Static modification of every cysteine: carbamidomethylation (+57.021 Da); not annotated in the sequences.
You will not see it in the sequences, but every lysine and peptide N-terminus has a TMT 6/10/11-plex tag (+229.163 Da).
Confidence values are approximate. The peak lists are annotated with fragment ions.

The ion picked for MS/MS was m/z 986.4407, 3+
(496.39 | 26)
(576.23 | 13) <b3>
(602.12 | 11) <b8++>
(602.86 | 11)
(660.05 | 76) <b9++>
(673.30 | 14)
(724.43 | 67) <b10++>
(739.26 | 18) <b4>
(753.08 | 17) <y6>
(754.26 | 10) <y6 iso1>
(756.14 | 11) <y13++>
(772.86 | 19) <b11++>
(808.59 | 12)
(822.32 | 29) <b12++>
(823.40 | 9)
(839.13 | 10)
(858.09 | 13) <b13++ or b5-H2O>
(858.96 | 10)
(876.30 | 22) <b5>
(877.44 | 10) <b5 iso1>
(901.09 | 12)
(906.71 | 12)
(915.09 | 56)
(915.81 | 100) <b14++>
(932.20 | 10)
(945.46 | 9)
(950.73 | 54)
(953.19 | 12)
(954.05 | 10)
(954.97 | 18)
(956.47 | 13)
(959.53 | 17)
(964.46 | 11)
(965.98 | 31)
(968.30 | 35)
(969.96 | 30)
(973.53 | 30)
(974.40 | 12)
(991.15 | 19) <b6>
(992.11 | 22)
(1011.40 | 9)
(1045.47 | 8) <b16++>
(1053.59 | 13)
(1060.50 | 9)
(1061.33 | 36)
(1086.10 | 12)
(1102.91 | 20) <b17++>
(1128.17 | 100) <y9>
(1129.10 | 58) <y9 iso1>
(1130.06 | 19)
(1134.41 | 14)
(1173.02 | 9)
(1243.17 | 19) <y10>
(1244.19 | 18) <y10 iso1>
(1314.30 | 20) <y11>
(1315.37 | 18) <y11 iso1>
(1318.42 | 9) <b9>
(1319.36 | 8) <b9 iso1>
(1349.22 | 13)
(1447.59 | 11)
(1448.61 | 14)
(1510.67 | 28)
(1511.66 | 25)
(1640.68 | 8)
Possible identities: {"FAQYHDPDDEPVADPYDQSFESR": "very high, 99%"}
Formula: C128[13C]4H182N31[15N]O46
Calculated monoisotopic mass: 2956.2991 Da
Precursor error: +0.4 ppm
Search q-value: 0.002
Species: Homo sapiens

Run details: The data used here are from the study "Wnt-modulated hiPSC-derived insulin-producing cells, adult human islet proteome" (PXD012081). Sample: Homo sapiens. Sample conditions: run type: fraction series; material: hiPSC-derived pancreatic endocrine cells and adult pancreatic islets (mixed in TMT pool); extract: basic pH reversed-phase peptide fraction. Proteins were cut into peptides with trypsin. Instrument and fragmentation method: Orbitrap Fusion, CID. MS2 resolution: low (0.5 m/z tolerance).